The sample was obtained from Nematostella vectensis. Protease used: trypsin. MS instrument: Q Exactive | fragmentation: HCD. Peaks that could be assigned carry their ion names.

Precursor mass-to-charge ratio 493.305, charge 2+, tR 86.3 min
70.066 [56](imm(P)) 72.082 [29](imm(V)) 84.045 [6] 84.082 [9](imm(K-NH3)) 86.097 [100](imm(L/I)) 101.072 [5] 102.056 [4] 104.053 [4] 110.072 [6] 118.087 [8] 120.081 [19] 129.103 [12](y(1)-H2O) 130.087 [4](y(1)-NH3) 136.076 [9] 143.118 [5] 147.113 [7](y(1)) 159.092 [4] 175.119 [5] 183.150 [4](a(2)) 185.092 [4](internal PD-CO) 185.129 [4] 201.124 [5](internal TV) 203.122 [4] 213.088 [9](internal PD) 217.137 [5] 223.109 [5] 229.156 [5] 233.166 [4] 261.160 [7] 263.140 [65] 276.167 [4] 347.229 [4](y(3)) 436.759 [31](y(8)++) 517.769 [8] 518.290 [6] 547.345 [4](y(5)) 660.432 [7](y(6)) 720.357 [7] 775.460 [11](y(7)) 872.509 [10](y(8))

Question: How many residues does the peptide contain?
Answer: 9 residues.

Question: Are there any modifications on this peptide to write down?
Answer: No reportable modification.

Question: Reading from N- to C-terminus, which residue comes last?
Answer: K = lysine.

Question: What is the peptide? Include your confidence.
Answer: IPDITVSIK
Match probability: 0.99
Close rivals: none

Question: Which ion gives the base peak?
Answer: Ion: imm(L/I). m/z: 86.097. Corresponds to the immonium ion of leucine or isoleucine.